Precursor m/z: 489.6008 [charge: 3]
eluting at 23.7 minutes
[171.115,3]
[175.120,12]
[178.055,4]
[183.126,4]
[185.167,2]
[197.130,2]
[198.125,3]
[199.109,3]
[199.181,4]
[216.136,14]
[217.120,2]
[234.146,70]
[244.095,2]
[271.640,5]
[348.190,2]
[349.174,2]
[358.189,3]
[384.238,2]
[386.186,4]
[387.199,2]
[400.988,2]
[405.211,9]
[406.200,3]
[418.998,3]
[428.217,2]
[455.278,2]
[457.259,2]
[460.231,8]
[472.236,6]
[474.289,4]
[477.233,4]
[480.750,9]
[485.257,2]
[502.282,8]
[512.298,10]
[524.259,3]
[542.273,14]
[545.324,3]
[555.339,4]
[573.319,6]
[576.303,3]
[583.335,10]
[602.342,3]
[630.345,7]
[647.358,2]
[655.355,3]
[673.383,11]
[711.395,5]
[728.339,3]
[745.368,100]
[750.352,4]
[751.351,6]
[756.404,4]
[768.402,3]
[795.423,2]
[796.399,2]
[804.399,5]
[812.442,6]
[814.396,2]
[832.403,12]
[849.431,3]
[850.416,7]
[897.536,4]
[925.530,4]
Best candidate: RNLAGAQTIHGGGSK [99%]
Modified residues: none | Precursor error: +3.8 ppm | Matched intensity: 38% | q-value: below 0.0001 | Taxon: Bombyx mori | Order not shown by the fragments: R1-L3, S14-K15
Ions assigned: {"216.14": "y2-H2O", "217.12": "y2-NH3", "234.15": "y2", "271.64": "y6²⁺", "348.19": "y4", "384.24": "b3", "387.20": "y5-H2O", "405.21": "y5", "455.28": "b4", "512.30": "b5", "524.26": "y6-H2O", "542.27": "y6", "555.34": "a6", "583.34": "b6", "655.36": "y7", "711.40": "b7", "756.40": "y8", "795.42": "b8-NH3", "812.44": "b8", "897.54": "a9", "925.53": "b9"}

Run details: The sample was sourced from Bombyx mori. Conditions of this sample: material: whole animal; time: egg, freshly laid (white); stage: egg. Digestion of the proteins employed trypsin. The fragmentation method was HCD, and the measurements were made on Orbitrap Exploris 480.